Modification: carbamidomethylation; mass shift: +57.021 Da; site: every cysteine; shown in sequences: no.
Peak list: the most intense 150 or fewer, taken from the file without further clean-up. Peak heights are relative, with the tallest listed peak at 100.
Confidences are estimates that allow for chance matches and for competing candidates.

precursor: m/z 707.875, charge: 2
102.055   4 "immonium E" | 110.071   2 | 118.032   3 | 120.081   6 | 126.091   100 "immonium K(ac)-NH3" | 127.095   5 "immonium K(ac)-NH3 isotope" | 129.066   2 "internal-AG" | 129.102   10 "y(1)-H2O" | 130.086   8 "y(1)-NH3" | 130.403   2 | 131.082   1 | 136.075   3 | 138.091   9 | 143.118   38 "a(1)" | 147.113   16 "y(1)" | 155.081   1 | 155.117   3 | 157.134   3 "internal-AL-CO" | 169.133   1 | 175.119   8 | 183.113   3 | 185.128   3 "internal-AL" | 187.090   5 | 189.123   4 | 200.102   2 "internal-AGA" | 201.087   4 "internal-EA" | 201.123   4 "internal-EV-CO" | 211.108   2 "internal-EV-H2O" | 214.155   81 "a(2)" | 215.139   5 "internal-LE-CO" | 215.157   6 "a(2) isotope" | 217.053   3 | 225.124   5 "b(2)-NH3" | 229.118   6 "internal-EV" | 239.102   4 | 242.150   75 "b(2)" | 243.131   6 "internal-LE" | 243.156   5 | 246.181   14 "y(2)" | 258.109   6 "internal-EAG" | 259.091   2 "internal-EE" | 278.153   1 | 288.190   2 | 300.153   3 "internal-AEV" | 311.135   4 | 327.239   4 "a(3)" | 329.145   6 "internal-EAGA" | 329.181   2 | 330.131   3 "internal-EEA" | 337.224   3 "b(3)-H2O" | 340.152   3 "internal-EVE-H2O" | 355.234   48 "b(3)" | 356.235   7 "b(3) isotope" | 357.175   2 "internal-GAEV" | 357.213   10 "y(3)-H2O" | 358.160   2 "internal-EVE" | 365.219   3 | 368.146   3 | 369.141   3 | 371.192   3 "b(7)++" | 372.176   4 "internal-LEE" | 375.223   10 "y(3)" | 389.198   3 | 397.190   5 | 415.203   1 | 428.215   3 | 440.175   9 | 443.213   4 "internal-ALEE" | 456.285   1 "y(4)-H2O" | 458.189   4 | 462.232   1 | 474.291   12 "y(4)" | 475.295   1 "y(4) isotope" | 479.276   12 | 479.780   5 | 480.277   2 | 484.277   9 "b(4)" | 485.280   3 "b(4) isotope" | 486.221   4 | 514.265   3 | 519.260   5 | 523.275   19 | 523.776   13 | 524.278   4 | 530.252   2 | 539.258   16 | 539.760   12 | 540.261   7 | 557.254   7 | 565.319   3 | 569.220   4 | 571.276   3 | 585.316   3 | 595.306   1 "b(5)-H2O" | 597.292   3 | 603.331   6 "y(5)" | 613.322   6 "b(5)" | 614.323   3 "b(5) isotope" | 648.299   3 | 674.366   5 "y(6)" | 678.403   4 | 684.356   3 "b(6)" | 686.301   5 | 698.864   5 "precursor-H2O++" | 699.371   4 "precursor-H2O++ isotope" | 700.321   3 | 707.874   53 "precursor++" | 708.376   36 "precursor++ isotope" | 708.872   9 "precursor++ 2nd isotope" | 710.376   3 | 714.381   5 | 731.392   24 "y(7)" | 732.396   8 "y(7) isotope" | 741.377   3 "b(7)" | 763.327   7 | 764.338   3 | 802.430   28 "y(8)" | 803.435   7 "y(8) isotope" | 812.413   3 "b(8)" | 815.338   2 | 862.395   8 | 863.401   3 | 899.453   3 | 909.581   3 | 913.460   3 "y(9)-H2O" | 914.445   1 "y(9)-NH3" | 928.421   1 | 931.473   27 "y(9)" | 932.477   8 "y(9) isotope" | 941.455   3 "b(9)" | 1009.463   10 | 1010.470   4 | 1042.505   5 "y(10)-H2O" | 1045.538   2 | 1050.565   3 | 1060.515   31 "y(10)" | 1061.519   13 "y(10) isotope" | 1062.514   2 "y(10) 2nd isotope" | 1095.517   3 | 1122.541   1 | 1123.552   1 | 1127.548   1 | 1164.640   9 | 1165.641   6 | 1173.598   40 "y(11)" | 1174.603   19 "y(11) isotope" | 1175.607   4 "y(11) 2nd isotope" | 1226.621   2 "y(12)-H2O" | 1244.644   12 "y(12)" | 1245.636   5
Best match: K(ac)ALEEAGAEVEVK
How sure: strong, 90%
Competing matches: none found
Chemical formula: C61H103N15O23 | Calculated monoisotopic mass: 1413.7351 Da | Explained intensity: 73% | Backbone bonds with an ion: 12 of 12 | Order not shown by the fragments: none

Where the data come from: The digestion used trypsin. Note that fragmentation was by HCD.